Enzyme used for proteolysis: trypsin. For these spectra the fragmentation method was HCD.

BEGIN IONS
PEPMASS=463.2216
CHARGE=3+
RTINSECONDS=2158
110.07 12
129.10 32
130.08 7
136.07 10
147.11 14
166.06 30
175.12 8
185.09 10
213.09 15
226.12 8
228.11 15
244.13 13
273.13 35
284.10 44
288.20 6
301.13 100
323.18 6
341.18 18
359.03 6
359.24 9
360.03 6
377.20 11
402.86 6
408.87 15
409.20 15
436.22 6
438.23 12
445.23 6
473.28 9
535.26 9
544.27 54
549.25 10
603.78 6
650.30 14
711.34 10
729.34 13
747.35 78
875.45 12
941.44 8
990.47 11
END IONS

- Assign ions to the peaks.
  110.07 [imm. H] | 129.10 [y1-H2O] | 130.08 [y1-NH3] | 136.07 [imm. Y] | 147.11 [y1] | 185.09 [internal-PD-CO] | 213.09 [internal-PD] | 244.13 [internal-DK] | 273.13 [a2] | 301.13 [b2] | 341.18 [internal-PDK] | 377.20 [y3] | 408.87 [y11 3+] | 409.20 [y11 3+ M+1] | 438.23 [y8 2+] | 535.26 [y10-H2O 2+] | 544.27 [y10 2+] | 549.25 [y5] | 603.78 [y11-H2O 2+] | 650.30 [y6] | 729.34 [y7-H2O] | 747.35 [y7] | 875.45 [y8] | 990.47 [y9]

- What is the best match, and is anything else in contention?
  YHPDKPTGDTEK (high, 99%)